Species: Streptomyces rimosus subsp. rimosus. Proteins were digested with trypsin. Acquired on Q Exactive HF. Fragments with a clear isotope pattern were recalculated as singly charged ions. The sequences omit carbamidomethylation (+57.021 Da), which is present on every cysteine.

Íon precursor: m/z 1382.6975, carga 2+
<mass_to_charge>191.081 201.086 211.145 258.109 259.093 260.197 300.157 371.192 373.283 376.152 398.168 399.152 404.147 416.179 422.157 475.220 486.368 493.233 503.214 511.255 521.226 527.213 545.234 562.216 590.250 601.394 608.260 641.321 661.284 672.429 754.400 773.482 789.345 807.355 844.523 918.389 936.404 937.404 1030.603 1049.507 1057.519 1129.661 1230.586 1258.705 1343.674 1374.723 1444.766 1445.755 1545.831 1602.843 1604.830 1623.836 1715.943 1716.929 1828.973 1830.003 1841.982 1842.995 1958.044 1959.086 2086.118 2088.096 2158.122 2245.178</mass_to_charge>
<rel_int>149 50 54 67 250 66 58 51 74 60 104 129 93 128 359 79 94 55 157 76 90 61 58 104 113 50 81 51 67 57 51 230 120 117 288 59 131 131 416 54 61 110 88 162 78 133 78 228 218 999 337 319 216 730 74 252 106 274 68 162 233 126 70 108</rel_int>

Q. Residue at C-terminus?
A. That is lysine (K).

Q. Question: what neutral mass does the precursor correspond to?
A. 2763.380 Da, obtained as 2 × (m/z − 1.00728).

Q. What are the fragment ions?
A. 260.197 -> y2, 373.283 -> y3, 486.368 -> y4, 601.394 -> y5, 672.429 -> y6, 773.482 -> y7, 844.523 -> y8, 1030.603 -> y9, 1129.661 -> y10, 1258.705 -> y11, 1444.766 -> y13, 1545.831 -> y14, 1602.843 -> y15, 1715.943 -> y16, 1958.044 -> y18, 2086.118 -> y20, 259.093 -> b2, 422.157 -> b3, 521.226 -> b4, 608.260 -> b5, 807.355 -> b8, 936.404 -> b9, 404.147 -> b3-H2O, 503.214 -> b4-H2O, 590.250 -> b5-H2O, 661.284 -> b6-H2O, 789.345 -> b8-H2O, 918.389 -> b9-H2O, 493.233 -> a4, 201.086 -> internal AE, 258.109 -> internal GAE, 300.157 -> internal ADL, 371.192 -> internal GAEI, 937.404 -> b9+i

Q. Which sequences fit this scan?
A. EEYVSAGAEILGTADEVWATADLLLK [very strong]

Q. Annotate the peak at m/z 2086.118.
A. The peak at m/z 2086.118 comes from y20, that is, the last 20 residues (GAEILGTADEVWATADLLLK), charge 1+.

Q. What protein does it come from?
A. Alanine dehydrogenase (ald2, A0ABY3Z976), residues 48 to 73.

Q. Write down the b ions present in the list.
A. b2, b3, b4, b5, b8 and b9.

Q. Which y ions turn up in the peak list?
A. y2, y3, y4, y5, y6, y7, y8, y9, y10, y11, y13, y14, y15, y16, y18 and y20.